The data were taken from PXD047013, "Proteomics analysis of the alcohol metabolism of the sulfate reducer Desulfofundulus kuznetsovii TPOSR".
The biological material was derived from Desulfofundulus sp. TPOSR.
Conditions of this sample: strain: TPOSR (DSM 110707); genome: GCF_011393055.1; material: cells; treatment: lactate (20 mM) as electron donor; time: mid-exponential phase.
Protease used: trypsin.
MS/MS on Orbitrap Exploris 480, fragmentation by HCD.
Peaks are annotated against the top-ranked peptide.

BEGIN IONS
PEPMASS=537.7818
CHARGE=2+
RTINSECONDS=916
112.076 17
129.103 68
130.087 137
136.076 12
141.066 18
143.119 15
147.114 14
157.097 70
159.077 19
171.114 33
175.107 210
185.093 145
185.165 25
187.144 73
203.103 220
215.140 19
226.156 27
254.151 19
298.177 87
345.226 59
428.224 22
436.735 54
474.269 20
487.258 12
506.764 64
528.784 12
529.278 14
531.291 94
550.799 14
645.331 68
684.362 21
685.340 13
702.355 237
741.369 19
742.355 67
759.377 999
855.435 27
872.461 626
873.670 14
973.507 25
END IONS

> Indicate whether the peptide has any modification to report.
The answer is no.

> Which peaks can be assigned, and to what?
m/z 143.12: internal-LG-28
m/z 171.11: internal-LG
m/z 175.11: a2
m/z 185.09: b2-18
m/z 187.14: internal-TL-28
m/z 203.10: b2
m/z 215.14: internal-TL
m/z 298.18: b3-18
m/z 345.23: y3
m/z 428.22: y9-17^2+
m/z 436.74: y9^2+
m/z 474.27: y4
m/z 487.26: y10^2+
m/z 531.29: y5
m/z 645.33: y6
m/z 702.36: y7
m/z 741.37: y8-18
m/z 742.36: y8-17
m/z 759.38: y8
m/z 855.44: y9-17
m/z 872.46: y9
m/z 973.51: y10

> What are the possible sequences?
TTLGGNGEGLR (0.99)

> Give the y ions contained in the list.
y3, y4, y5, y6, y7, y8, y9 and y10.

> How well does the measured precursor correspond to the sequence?
We calculate m/z 537.7805, so the error is +2.3 ppm.

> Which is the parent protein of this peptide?
Ferredoxin oxidoreductase (GFC01_08280, A0A6N7IS17, Desulfofundulus thermobenzoicus), residues 132 to 142; it is shared, with other genes numbering 1.